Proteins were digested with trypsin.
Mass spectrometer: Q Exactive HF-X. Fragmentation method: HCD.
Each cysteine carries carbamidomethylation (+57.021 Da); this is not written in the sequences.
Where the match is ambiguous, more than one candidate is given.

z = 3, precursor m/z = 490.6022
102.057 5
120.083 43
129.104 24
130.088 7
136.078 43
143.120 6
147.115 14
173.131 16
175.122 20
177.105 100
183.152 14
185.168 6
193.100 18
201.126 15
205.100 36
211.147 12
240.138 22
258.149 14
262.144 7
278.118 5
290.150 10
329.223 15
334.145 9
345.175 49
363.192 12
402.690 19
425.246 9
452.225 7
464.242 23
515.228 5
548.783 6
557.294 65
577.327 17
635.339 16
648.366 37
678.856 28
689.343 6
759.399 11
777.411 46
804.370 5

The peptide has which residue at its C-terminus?
Residue: arginine (R).

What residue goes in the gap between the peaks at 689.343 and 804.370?
The gap is 115.027, which matches asparagine (N) with deamidation, residue mass 115.027.

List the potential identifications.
{"ISGVPIVN[Deamidated]NREDR": 0.98}

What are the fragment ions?
| m/z | ion |
|---|---|
| 102.057 | immonium E |
| 173.131 | a2+ |
| 175.122 | y1+ |
| 201.126 | b2+ |
| 240.138 | b3-H2O+ |
| 258.149 | b3+ |
| 290.150 | y2+ |
| 345.175 | y5++ |
| 402.690 | y6++ |
| 425.246 | internal-PIVN[Deamidated] |
| 452.225 | y7++ |
| 515.228 | internal-N[Deamidated]NRE |
| 548.783 | y9-NH3++ |
| 557.294 | y9++ |
| 635.339 | y11++ |
| 678.856 | y12++ |
| 689.343 | y5+ |
| 804.370 | y6+ |

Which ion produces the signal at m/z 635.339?
Peak at m/z 635.339, assigned y11++: the last 11 residues (GVPIVNNREDR), charge 2+.

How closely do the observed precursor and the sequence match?
With a calculated m/z of 490.5951, the error comes to +14.5 ppm.

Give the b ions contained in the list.
b2 and b3.

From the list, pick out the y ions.
y1, y2, y5, y6, y7, y9, y11 and y12.